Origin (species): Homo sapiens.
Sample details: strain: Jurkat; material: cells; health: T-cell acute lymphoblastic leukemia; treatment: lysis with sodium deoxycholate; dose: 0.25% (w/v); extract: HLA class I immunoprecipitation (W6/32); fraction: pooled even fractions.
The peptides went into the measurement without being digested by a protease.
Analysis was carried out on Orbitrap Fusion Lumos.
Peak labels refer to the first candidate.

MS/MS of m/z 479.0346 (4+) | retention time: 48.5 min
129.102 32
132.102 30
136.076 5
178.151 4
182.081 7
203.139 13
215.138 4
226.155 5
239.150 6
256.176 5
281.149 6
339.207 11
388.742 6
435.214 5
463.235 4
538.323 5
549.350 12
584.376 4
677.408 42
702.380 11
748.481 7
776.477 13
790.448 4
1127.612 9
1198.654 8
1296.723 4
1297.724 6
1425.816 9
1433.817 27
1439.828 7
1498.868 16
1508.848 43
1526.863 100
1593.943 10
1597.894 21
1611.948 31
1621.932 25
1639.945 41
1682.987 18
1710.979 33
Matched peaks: 132.10 is y1 +L, 203.14 is y2 +A, 215.14 is b2 +IT, 584.38 is b6, 1439.83 is b14, 1526.86 is b15 +S, 1639.95 is b16 +L, 1710.98 is b17 +A, 1508.85 is b15-H2O, 1621.93 is b16-H2O, 1498.87 is a15, 1611.95 is a16, 1682.99 is a17
ID: ITKAVAASKERNGLSLAAL
Match probability: 90%
Mods: none
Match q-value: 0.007
Protein match: Histone H1.5 (H1-5, P16401)
Protein positions: 47-65
Protein's organism: Homo sapiens
Precursor neutral mass: 1912.109 Da